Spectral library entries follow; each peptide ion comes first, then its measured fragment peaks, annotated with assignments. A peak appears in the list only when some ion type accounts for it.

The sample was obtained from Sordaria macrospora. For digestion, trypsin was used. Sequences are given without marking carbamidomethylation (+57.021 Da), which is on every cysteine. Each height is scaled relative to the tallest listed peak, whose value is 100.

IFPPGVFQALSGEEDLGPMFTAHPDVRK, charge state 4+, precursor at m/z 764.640
233.164  31 "a2" / 245.077  3 "internal-ED" / 254.151  3 "internal-PGV" /
261.160  16 "b2" / 274.102  7 "internal-SGE" / 276.134  5 "internal-FQ" /
303.214  2 "y2" / 347.171  3 "internal-FQA" / 351.202  13 "internal-PPGV" /
402.282  42 "y3" / 431.138  3 "internal-GEED" / 498.273  11 "internal-PPGVF" /
517.307  3 "y4" / 611.355  15 "b6" / 614.365  39 "y5" /
626.329  16 "internal-PPGVFQ" / 685.310  3 "internal-PMFTAH" / 751.422  18 "y6" /
758.420  5 "b7" / 822.454  12 "y7" / 886.468  4 "b8" /
921.439  4 "y16 2+" / 923.505  20 "y8" / 957.522  20 "b9" /
1050.015  2 "y19 2+" / 1070.583  22 "b10" / 1201.599  7 "y10" /
1212.575  3 "b23-H2O 2+" / 1298.674  55 "y11" / 1327.621  16 "b25 2+" /
1355.684  100 "y12" / 1468.772  37 "y13" / 1583.804  23 "y14" /
1694.825  7 "y15-H2O" / 1712.843  19 "y15" / 1898.917  23 "y17" /
1985.931  42 "b19" / 2170.027  7 "y20" / 2795.381  32 "y26"
Confidence in the match: confident

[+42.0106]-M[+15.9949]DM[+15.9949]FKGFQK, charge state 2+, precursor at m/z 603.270
84.044  11 "imm Q-NH3" / 84.081  38 "imm K-NH3" / 101.071  18 "imm Q" /
120.081  20 "imm F" / 129.102  58 "y1-H2O" / 130.086  32 "y1-NH3" /
147.112  55 "y1" / 162.058  14 "a1" / 177.102  8 "internal-GF-CO" /
190.053  100 "b1" / 205.097  5 "internal-GF" / 240.133  11 "y4 2+" /
241.082  5 "b2-CH4SO" / 257.161  11 "y2-H2O" / 258.145  20 "y2-NH3" /
263.069  19 "internal-DM[+15.9949]" / 276.170  11 "internal-FK" / 305.079  27 "b2" /
388.118  19 "b3-CH4SO" / 410.139  3 "internal-DM[+15.9949]F" / 451.234  6 "y7 2+" /
452.114  24 "b3" / 462.233  4 "y4-NH3" / 476.744  14 "y8-CH4SO 2+" /
479.260  49 "y4" / 508.745  20 "y8 2+" / 535.183  5 "b4-CH4SO" /
571.271  78 "parent-CH4SO 2+" / 599.181  3 "b4" / 607.354  27 "y5" /
720.299  8 "b6-CH4SO" / 754.423  37 "y6" / 784.301  4 "b6" /
837.461  15 "y7-CH4SO" / 867.369  5 "b7-CH4SO" / 901.455  6 "y7" /
952.484  37 "y8-CH4SO" / 995.430  6 "b8-CH4SO" / 1016.482  27 "y8"
Confidence in the match: confident

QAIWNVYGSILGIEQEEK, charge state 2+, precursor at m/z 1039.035
159.091  18 "imm W" / 172.108  4 "a2" / 182.093  7 "b2-H2O" /
200.103  25 "b2" / 258.109  4 "internal-EQ" / 258.145  3 "y2-H2O" /
285.194  4 "a3" / 295.177  7 "b3-H2O" / 296.161  8 "b3-NH3" /
300.170  4 "internal-IW" / 301.129  22 "internal-WN" / 313.186  43 "b3" /
387.190  4 "y3-H2O" / 400.196  9 "internal-WNV" / 405.198  7 "y3" /
414.211  9 "internal-IWN" / 482.237  13 "b4-NH3" / 515.245  4 "y4-H2O" /
516.231  4 "y4-NH3" / 533.255  15 "y4" / 595.298  5 "b5-H2O" /
596.281  18 "b5-NH3" / 613.309  7 "b5" / 644.287  10 "y5-H2O" /
662.298  37 "y5" / 694.364  11 "b6-H2O" / 695.350  41 "b6-NH3" /
712.376  4 "b6" / 775.386  7 "y6" / 832.403  58 "y7" /
858.409  4 "b7-NH3" / 945.488  37 "y8" / 1030.019  15 "parent-H2O 2+" /
1145.607  18 "y10" / 1202.629  72 "y11" / 1347.670  4 "y12-H2O" /
1365.687  100 "y12" / 1464.754  29 "y13" / 1578.792  41 "y14" /
1764.879  30 "y15"
Confidence in the match: confident

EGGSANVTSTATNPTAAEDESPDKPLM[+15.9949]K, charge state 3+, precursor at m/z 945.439
214.118  4 "internal-NV" / 294.148  8 "y2" / 313.114  16 "b4-H2O" /
341.181  8 "internal-PDK" / 384.150  16 "b5-H2O" / 440.288  11 "y4-CH4SO" /
498.194  14 "b6-H2O" / 499.180  29 "b6-NH3" / 504.286  42 "y4" /
516.205  8 "b6" / 585.248  6 "internal-PTAAED" / 597.261  37 "b7-H2O" /
598.251  24 "b7-NH3" / 615.276  15 "b7" / 632.381  27 "y5" /
699.300  11 "b8-NH3" / 844.457  26 "y7" / 931.492  13 "y8" /
1059.978  6 "y20 2+" / 1060.515  24 "y9" / 1175.561  11 "y10" /
1304.620  17 "y11" / 1311.639  8 "y12-CH4SO" / 1375.629  43 "y12" /
1446.693  12 "y13" / 1580.789  14 "y15-CH4SO" / 1626.740  4 "y15-H2O" /
1644.773  100 "y15" / 1930.883  8 "y18" / 2220.023  72 "y21"
Confidence in the match: confident

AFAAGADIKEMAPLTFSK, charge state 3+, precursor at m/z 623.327
147.113  9 "y1" / 191.118  100 "a2" / 200.103  6 "internal-AAG" /
216.135  4 "y2-H2O" / 219.113  60 "b2" / 234.145  17 "y2" /
290.149  22 "b3" / 315.129  14 "internal-AGAD" / 381.214  12 "y3" /
460.222  4 "internal-KEMA" / 482.262  10 "y4" / 576.316  5 "y10 2+" /
692.399  47 "y6" / 754.395  8 "y14 2+" / 763.436  26 "y7" /
789.917  24 "y15 2+" / 825.433  36 "y16 2+" / 894.476  25 "y8" /
1005.502  8 "y9-H2O" / 1023.519  41 "y9" / 1151.612  41 "y10" /
1264.690  10 "y11"
Confidence in the match: confident

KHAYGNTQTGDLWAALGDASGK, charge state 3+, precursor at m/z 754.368
159.091  38 "imm W" / 204.134  7 "y2" / 209.103  2 "internal-HA" /
244.094  3 "internal-GDA" / 258.123  4 "internal-WA" / 266.162  6 "b2" /
274.102  8 "internal-TGD" / 286.140  3 "internal-GDL" / 291.166  12 "y3" /
300.171  2 "internal-LW" / 337.198  5 "b3" / 362.202  19 "y4" /
387.190  2 "internal-TGDL" / 477.231  7 "y5" / 500.262  6 "b4" /
534.251  51 "y6" / 578.761  2 "b11-NH3 2+" / 635.299  3 "b12-NH3 2+" /
647.336  38 "y7" / 654.299  2 "b6-NH3" / 671.323  5 "b6" /
700.353  2 "y8-H2O" / 718.372  76 "y8" / 736.851  2 "b13 2+" /
789.408  100 "y9" / 900.431  14 "b8" / 975.487  48 "y10" /
1001.474  2 "b9" / 1088.560  5 "y11" / 1155.528  2 "b11-H2O" /
1173.521  48 "b11" / 1203.601  3 "y12" / 1260.609  9 "y13" /
1269.574  4 "b12-NH3" / 1286.611  52 "b12" / 1361.651  4 "y14"
Confidence in the match: confident